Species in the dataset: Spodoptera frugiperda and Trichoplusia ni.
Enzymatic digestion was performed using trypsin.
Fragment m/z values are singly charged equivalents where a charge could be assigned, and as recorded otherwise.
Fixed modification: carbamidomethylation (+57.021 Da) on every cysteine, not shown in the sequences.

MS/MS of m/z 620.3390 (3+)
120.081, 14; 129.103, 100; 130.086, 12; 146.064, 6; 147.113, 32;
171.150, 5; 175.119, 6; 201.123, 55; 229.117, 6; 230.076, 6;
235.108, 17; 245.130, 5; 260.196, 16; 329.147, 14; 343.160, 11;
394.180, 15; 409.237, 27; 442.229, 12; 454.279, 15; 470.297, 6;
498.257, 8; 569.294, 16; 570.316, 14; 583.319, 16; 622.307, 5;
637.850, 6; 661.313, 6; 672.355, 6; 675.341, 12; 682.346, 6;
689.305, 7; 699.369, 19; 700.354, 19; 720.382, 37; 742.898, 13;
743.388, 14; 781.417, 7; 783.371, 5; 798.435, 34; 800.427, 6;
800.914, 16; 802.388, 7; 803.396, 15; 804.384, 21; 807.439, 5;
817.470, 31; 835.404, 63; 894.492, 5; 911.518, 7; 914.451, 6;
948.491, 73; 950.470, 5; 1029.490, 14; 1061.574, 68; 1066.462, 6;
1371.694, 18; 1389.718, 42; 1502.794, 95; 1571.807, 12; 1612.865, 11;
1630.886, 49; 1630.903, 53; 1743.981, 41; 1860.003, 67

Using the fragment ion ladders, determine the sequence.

For precursor m/z 620.3390 and charge 3+: neutral mass 1857.995 Da.

y series, reading in from the C-terminus, initial value water plus a proton (19.018):
y1 147.113: +128.095 = K
y2 260.196: +113.083 = L/I
y4 454.279: +194.083 = a gap (could be G + H, in either order)
y5 583.319: +129.040 = E
y6 720.382: +137.063 = H
y7 835.404: +115.022 = D
y8 948.491: +113.087 = L/I
y9 1061.574: +113.083 = L/I
y? 1389.718: +328.144 = a gap, not read here
y? 1502.794: +113.076 = L/I
y? 1630.886: +128.092 = K
y? 1743.981: +113.095 = L/I
Step from the final y ion to the whole peptide (MH+): 115.02 = D

Reading the b ions from the N-terminus, with a proton (1.007) as the start:
b2 229.117: +228.110 = a gap (could be D + L/I, or E + V, or M + P, in either order)
b4 470.297: +241.180 = a gap (could be K + L/I, in either order)
b6 699.369: +229.072 = a gap (could be D + N, in either order)
b7 798.435: +99.066 = V
b8 911.518: +113.083 = L/I

That gives DLKL[gap 229.072]VLLDHE[gap 194.083]LK; these steps do not settle the rest. Each L may be isoleucine.

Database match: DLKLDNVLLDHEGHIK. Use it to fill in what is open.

- DN: calculated 229.070, observed 229.072
- GH: calculated 194.080, observed 194.083
The peptide's calculated mass is 1857.995 Da.

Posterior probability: 99%
Identified fragments:
ion	m/z
y1-H2O	129.103
y1-NH3	130.086
y1	147.113
a2	201.123
b2	229.117
internal DN	230.076
y2	260.196
internal DNV	329.147
internal LDN	343.160
internal LDNV	442.229
y4	454.279
b4	470.297
b10²⁺	570.316
y5	583.319
y11²⁺	637.850
b6-NH3	682.346
b6	699.369
y6	720.382
y13-H2O²⁺	742.898
y13-NH3²⁺	743.388
b7-NH3	781.417
b7	798.435
y14-NH3²⁺	807.439
y7	835.404
b8-NH3	894.492
b8	911.518
y8	948.491
y9	1061.574
y12-H2O	1371.694
y12	1389.718
y13	1502.794
y14-H2O	1612.865
y14	1630.886
y15	1743.981